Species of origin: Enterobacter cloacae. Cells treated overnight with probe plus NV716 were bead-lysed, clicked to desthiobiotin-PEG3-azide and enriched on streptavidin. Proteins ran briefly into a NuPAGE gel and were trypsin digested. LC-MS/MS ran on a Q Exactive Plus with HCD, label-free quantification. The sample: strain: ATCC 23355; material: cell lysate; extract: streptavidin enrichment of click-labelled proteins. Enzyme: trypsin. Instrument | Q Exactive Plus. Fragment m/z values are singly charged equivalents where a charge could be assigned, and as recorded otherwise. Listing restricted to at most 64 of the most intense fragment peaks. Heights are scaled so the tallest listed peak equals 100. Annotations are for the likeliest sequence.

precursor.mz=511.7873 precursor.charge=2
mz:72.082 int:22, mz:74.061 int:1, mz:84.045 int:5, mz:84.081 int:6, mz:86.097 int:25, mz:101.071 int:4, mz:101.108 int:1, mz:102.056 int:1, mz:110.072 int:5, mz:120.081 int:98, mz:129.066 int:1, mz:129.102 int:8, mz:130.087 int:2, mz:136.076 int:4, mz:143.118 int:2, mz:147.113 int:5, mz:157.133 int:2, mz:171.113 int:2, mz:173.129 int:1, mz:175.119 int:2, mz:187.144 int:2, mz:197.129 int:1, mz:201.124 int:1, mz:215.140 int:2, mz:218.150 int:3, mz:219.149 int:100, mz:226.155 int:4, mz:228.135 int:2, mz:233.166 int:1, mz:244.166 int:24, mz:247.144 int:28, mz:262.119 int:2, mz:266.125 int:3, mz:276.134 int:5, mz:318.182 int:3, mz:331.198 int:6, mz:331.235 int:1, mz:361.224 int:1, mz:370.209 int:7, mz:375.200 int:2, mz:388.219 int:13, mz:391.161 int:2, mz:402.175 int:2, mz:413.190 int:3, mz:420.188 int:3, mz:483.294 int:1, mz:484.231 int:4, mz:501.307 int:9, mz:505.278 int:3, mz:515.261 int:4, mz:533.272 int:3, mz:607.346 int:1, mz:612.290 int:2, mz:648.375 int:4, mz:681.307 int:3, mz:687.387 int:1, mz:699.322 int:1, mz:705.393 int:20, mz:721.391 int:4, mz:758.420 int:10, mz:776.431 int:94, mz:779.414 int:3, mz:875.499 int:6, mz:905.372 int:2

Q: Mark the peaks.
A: 147.113 (y1 +K); 244.166 (y2 +P); 331.198 (y3 +S); 388.219 (y4 +G); 501.307 (y5 +I); 648.375 (y6 +F); 705.393 (y7 +G); 776.431 (y8 +A); 875.499 (y9 +V); 247.144 (b2 +FV); 318.182 (b3 +A); 375.200 (b4 +G); 779.414 (b8); 129.102 (y1-H2O); 130.087 (y1-NH3); 226.155 (y2-H2O); 370.209 (y4-H2O); 483.294 (y5-H2O); 687.387 (y7-H2O); 758.420 (y8-H2O); 219.149 (a2); 101.071 (int AG-CO); 129.066 (int AG); 143.118 (int VA-CO); 171.113 (int VA); 228.135 (int VAG); 276.134 (int AGF); 72.082 (immonium V); 84.081 (immonium K-NH3); 86.097 (immonium L/I); 101.108 (immonium K); 120.081 (immonium F)

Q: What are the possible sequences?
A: {"FVAGFIGSPK": "high, 99%"}

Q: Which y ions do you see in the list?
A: y1, y2, y3, y4, y5, y6, y7, y8 and y9.